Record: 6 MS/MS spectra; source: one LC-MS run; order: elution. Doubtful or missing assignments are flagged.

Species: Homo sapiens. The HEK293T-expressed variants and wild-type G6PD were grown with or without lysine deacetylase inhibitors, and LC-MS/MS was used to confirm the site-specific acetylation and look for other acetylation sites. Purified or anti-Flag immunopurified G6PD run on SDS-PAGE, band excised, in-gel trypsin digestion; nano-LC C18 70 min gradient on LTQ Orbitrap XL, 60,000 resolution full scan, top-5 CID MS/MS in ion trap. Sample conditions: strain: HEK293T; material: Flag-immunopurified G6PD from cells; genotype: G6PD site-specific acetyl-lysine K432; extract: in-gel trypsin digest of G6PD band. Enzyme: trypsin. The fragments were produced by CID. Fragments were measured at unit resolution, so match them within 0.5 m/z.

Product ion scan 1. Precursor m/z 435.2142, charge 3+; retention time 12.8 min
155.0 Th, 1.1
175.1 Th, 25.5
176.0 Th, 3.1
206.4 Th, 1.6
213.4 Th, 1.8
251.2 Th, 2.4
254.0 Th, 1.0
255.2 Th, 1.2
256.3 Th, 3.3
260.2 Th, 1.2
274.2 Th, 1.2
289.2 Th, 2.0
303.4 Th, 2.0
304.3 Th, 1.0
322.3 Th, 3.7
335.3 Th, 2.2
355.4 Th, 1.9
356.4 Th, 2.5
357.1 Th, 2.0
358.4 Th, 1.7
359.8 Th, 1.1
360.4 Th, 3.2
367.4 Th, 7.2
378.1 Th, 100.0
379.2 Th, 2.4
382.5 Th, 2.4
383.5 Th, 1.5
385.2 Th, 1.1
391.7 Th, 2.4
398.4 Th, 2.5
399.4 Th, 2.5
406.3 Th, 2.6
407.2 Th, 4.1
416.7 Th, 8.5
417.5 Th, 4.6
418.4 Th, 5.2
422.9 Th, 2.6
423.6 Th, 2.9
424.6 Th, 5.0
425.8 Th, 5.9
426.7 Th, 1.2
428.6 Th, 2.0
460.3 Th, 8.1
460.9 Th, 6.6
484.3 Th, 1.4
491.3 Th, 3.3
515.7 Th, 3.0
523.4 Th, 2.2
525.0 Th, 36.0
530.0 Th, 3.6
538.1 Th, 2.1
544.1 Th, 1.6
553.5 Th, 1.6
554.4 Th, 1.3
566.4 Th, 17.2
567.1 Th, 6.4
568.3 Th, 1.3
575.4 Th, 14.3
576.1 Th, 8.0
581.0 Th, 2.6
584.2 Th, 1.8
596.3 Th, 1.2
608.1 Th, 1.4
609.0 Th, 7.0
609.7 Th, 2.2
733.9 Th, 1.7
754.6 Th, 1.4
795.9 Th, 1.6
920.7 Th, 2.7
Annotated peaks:
y1 175.1
y5^2+ 367.4
y9-H2O^3+ 378.1
y10^3+ or y6-NH3^2+ 416.7
y7^2+ 460.3
y8^2+ 525.0
y9-H2O^2+ 566.4
y9^2+ 575.4
Hits:
- GPTEADE[Carbamidomethyl]LMKR (very low, 35%)
- GPTEADELMK[Carbamidomethyl]R (very low, 20%)
- GPTEADELM[Carbamidomethyl]KR (very low, 15%)
- GPTEAD[Carbamidomethyl]ELMKR (very low, 5%)
Same sequence; the site is what is uncertain.
Observed mass: 1302.621 Da

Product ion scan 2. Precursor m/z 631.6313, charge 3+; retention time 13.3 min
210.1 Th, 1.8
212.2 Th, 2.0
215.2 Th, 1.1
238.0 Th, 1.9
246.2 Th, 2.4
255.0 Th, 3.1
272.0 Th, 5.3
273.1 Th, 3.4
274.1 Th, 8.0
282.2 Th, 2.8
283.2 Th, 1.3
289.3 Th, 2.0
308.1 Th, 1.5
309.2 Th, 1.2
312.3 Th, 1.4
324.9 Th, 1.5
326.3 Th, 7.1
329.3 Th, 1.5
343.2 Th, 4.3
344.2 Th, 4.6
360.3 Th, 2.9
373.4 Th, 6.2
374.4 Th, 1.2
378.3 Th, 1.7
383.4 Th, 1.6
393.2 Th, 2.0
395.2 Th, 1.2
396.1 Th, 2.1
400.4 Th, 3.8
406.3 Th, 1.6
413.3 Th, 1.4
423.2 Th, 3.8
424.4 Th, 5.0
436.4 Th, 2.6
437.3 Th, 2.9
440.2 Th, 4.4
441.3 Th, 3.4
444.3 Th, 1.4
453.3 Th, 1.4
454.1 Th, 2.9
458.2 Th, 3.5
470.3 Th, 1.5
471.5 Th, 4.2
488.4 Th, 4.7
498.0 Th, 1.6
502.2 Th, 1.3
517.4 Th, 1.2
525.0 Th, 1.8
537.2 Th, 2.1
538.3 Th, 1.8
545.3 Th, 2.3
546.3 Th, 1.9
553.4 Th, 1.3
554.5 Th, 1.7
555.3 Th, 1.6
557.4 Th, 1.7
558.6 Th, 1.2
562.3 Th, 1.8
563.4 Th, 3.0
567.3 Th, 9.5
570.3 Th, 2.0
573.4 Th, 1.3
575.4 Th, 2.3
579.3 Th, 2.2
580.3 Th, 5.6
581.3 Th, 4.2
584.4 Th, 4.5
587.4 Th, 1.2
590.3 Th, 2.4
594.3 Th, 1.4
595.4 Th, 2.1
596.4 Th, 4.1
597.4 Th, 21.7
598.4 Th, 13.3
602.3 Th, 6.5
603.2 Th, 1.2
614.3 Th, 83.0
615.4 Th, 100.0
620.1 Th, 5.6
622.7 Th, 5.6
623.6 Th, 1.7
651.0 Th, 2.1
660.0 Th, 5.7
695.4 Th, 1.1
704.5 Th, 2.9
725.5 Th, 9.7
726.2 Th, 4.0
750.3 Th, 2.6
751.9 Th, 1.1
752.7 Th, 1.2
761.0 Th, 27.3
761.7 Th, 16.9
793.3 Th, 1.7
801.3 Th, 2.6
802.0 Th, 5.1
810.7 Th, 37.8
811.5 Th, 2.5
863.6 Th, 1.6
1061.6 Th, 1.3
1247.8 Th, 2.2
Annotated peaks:
a2 246.2
b5 575.4
y12^2+ 660.0
b6 704.5
y13^2+ 725.5
y14^2+ 761.0
y15^2+ or b15^2+ 810.7
Hits:
- C[Carbamidomethyl]LVAMEKPASTNSDDVR (very high, 99%)
Matched intensity: 16% | Observed mass: 1891.872 Da | Specificity: one end was not made by the enzyme

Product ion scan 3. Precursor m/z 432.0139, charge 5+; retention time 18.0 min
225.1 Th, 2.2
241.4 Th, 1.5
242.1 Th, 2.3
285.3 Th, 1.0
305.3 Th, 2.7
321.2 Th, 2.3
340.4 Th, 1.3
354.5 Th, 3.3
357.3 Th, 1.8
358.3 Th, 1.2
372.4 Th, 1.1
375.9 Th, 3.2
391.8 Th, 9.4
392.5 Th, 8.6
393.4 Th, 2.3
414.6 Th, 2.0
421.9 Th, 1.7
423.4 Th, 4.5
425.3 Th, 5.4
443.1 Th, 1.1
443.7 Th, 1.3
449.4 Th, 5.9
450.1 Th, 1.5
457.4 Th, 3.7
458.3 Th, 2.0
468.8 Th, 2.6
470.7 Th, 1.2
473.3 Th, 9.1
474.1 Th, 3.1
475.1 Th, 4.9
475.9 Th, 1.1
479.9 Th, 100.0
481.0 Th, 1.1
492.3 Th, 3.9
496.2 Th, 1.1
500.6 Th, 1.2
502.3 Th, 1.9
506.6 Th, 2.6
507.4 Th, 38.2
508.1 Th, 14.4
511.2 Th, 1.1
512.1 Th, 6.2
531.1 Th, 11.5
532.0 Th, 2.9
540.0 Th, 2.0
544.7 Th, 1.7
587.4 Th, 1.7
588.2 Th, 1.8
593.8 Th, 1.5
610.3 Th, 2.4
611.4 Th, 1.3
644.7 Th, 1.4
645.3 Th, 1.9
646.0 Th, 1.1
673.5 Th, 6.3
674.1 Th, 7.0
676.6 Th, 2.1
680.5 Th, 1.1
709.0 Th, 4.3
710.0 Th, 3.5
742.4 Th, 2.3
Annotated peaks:
b2-NH3 225.1
b2 242.1
y8^3+ 391.8
y11^3+ 473.3
b12^3+ 479.9
b9^2+ 492.3
y7^2+ 531.1
y10^2+ 673.5
y11^2+ 709.0
Hits:
- LQFHDVAGDIFH[Carbamidomethyl]QQC[Carbamidomethyl]KR (very low, 35%)
- LQFHDVAGDIFHQQC[Carbamidomethyl]K[Carbamidomethyl]R (very low, 35%)
Same sequence; the site is what is uncertain.
Observed mass: 2155.033 Da

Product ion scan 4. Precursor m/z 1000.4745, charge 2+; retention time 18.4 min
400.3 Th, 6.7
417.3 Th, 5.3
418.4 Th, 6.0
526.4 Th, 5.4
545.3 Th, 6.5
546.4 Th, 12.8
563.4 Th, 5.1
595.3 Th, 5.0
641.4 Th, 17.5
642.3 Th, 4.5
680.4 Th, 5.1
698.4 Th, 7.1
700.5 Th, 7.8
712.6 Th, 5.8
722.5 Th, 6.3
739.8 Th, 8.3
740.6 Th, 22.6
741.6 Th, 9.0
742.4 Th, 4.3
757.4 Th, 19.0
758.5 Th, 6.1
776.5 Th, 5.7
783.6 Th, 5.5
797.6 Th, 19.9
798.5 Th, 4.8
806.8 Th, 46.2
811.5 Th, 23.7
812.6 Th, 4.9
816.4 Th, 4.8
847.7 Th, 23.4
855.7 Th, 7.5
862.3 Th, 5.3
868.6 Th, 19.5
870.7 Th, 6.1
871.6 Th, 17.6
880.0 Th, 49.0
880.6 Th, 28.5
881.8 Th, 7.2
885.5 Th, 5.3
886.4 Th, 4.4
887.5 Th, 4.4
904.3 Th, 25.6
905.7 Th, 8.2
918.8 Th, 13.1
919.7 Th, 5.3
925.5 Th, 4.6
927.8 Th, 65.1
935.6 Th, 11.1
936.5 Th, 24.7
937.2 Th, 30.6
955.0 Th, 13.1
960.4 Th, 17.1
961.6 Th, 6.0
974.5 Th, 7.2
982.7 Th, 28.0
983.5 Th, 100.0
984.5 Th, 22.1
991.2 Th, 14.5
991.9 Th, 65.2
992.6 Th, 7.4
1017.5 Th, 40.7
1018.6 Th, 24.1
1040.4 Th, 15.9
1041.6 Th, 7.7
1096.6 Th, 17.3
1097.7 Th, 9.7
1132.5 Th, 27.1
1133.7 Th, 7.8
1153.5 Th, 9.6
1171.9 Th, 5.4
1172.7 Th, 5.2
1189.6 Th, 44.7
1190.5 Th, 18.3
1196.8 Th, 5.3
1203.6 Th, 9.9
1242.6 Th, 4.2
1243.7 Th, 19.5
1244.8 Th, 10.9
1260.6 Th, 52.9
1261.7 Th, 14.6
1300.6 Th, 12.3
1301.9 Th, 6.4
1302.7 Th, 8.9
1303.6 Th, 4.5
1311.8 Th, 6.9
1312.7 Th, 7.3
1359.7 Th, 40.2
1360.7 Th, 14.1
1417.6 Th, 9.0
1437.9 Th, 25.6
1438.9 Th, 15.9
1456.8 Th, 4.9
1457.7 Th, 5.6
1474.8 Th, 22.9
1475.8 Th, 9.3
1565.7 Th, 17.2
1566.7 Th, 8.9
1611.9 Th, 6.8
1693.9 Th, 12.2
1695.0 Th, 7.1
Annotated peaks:
y3-H2O 417.3
b4 526.4
y4-H2O 545.3
y4 563.4
b5 641.4
b5 iso1 642.3
y11^2+ 680.4
b6-H2O 722.5
y5 757.4
y5 iso1 758.5
y13^2+ 806.8
b7 811.5
b7 iso1 812.6
b14^2+ 847.7
b8 868.6
y14^2+ 880.0
y6-NH3 887.5
b15^2+ 927.8
b9 983.5
b9 iso1 984.5
p-H2O^2+ 991.9
y7 1017.5
y7 iso1 1018.6
b10 1096.6
b10 iso1 1097.7
y8 1132.5
y8 iso1 1133.7
y9 1189.6
y9 iso1 1190.5
y10-H2O 1242.6
b11 1243.7
b11 iso1 1244.8
y10 1260.6
y10 iso1 1261.7
y11 1359.7
y11 iso1 1360.7
y12-H2O 1456.8
y12-NH3 1457.7
y12 1474.8
y12 iso1 1475.8
b13 1565.7
b13 iso1 1566.7
y13 1611.9
b14 1693.9
b14 iso1 1695.0
Hits:
- LQFHDVAGDIFH[Carbamidomethyl]QQC[Carbamidomethyl]K (moderate, 75%)
Observed mass: 1998.934 Da

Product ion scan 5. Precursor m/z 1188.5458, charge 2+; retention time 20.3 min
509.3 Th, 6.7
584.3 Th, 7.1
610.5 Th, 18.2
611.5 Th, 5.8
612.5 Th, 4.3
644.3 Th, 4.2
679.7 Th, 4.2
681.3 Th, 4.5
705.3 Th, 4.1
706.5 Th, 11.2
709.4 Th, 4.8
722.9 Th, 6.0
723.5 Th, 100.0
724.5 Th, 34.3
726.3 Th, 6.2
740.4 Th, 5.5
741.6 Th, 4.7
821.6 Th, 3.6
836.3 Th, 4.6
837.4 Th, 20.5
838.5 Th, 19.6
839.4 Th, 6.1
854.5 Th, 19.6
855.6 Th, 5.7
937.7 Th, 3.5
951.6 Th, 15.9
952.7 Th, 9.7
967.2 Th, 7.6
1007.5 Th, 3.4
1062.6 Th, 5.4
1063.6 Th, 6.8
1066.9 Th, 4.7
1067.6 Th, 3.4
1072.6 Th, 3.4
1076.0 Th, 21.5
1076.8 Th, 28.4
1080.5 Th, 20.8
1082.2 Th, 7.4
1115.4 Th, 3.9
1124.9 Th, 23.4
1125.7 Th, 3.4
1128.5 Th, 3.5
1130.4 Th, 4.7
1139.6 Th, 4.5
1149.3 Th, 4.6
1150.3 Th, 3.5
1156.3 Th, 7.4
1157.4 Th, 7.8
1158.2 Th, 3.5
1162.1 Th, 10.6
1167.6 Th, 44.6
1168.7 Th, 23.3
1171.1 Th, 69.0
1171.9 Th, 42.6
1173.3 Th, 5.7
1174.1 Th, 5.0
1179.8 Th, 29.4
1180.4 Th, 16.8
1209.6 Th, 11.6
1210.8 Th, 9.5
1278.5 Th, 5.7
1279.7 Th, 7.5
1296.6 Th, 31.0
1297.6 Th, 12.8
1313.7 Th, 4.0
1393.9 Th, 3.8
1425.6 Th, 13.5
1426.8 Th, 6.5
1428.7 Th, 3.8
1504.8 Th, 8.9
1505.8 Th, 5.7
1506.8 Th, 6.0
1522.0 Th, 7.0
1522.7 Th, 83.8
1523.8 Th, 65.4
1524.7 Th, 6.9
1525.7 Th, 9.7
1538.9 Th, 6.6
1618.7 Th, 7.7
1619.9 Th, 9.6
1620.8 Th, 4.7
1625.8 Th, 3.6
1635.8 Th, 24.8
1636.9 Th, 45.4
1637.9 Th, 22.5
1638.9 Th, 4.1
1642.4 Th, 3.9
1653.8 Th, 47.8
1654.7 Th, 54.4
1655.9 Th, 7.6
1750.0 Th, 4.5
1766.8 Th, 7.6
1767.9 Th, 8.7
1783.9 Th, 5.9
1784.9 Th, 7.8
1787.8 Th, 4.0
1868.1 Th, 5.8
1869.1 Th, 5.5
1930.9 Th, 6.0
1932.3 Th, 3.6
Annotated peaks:
y4 509.3
y10^2+ 584.3
y5 610.5
y5 iso1 611.5
y6-NH3 706.5
y6 723.5
y6 iso1 724.5
b6 740.4
b7-H2O 836.3
b7-NH3 837.4
y7 838.5
y7 iso1 839.4
b7 854.5
b7 iso1 855.6
y8 or b8 951.6
b9 or y9 1080.5
y19^2+ 1124.9
y10 1167.6
y10 iso1 1168.7
p-H2O^2+ 1179.8
p-NH3^2+ 1180.4
b10 1209.6
b10 iso1 1210.8
y11 1296.6
y11 iso1 1297.6
b12 or y12 1425.6
y13-H2O 1504.8
y13-H2O iso1 1505.8
y13 1522.7
y13 iso1 1523.8
y14-H2O 1618.7
a14 1625.8
b14-H2O 1635.8
y14 1636.9
y14 iso1 1637.9
b14 1653.8
b14 iso1 1654.7
y15 1783.9
y15 iso1 1784.9
y16 1930.9
Hits:
- KP[Oxidation]GM[Oxidation]FFNPEESELDLTYGNR (moderate, 65%)
Observed mass: 2375.077 Da

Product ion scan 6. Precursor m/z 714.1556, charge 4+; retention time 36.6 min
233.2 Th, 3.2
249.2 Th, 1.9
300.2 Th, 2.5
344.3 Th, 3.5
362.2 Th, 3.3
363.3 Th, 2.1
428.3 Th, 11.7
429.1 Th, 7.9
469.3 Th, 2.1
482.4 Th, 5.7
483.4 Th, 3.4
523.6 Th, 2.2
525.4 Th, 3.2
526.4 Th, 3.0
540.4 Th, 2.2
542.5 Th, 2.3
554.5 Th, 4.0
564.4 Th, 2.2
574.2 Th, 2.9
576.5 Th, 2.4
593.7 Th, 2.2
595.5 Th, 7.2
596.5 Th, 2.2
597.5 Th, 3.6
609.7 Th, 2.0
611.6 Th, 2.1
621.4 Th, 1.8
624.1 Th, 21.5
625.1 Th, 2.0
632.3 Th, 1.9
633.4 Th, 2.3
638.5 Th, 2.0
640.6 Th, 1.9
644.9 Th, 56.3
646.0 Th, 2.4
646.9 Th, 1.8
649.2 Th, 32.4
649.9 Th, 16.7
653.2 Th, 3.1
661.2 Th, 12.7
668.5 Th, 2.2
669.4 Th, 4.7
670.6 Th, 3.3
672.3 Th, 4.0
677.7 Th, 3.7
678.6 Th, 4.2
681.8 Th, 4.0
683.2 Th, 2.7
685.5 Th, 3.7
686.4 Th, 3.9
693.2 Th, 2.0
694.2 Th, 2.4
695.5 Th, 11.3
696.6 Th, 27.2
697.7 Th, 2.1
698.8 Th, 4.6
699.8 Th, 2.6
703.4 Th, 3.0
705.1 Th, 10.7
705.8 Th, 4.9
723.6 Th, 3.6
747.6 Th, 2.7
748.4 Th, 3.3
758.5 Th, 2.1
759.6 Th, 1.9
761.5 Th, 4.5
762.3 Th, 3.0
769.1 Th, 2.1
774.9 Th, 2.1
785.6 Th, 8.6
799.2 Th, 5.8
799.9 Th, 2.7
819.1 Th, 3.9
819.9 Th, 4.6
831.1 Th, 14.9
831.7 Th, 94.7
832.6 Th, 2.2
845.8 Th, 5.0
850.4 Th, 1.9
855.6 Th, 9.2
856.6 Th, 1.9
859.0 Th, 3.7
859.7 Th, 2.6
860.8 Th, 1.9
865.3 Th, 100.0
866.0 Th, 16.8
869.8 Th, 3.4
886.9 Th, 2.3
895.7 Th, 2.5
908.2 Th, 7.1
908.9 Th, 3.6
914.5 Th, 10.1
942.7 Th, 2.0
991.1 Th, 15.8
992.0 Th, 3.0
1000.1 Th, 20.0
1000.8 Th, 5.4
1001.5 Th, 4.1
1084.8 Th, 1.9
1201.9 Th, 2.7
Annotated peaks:
b3 362.2
y7^2+ 428.3
y4 482.4
y5 595.5
y5 iso1 596.5
b6 685.5
y6 758.5
b20-H2O^3+ or b20-NH3^3+ 785.6
y7 855.6
y7 iso1 856.6
y22^3+ 865.3
y15^2+ 895.7
b17^2+ 1000.1
Hits:
- IFTPLLHQIELEKPKPIPYIYGSR via the M+1 peak (high, 85%)
Matched intensity: 24% | Observed mass: 2852.593 Da (M+1 peak)